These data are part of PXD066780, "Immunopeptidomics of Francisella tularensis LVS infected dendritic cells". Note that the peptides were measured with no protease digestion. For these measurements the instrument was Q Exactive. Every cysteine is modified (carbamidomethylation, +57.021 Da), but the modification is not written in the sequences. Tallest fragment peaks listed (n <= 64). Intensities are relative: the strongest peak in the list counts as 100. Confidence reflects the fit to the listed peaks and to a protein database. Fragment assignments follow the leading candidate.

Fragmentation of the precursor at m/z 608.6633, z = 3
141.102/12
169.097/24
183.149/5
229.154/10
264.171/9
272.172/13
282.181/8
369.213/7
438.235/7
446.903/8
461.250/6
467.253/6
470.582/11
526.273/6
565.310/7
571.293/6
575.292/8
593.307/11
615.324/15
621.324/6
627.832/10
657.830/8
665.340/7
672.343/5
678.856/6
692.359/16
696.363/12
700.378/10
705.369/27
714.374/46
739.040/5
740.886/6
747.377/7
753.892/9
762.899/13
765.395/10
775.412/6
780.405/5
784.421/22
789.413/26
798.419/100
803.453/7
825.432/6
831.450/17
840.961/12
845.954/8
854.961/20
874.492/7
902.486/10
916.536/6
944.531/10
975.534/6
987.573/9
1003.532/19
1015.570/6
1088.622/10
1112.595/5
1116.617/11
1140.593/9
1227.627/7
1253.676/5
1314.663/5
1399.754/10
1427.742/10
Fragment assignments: 229.154: y2 +LP, 169.097: b2 +AP, 282.181: b3 +I, 369.213: b4 +S, 593.307: b6 +SH, 765.395: b8 +TA, 615.324: b12(2+), 1427.742: b14 +PT, 714.374: b14(2+), 762.899: b15(2+) +P, 798.419: b16(2+) +A, 854.961: b17(2+) +L, 692.359: y7-NH3, 789.413: y8-NH3, 944.531: y9-H2O, 264.171: b3-H2O, 438.235: b5-H2O, 575.292: b6-H2O, 747.377: b8-H2O, 705.369: b14-H2O(2+), 753.892: b15-H2O(2+), 845.954: b17-H2O(2+), 141.102: a2, 565.310: a6, 1399.754: a14
Plausible peptides:
1) APISSHTAPRPNPTPALP: 99%
Formula: C81H130N24O24; Calculated monoisotopic mass: 1822.9690 Da; Precursor error: -0.5 ppm; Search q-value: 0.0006; Taxon: Mus musculus; Precursor neutral mass: 1822.968 Da; Order taken from the database: A1-P2, S5-H6, T7-A8, P9-N12, P13-T14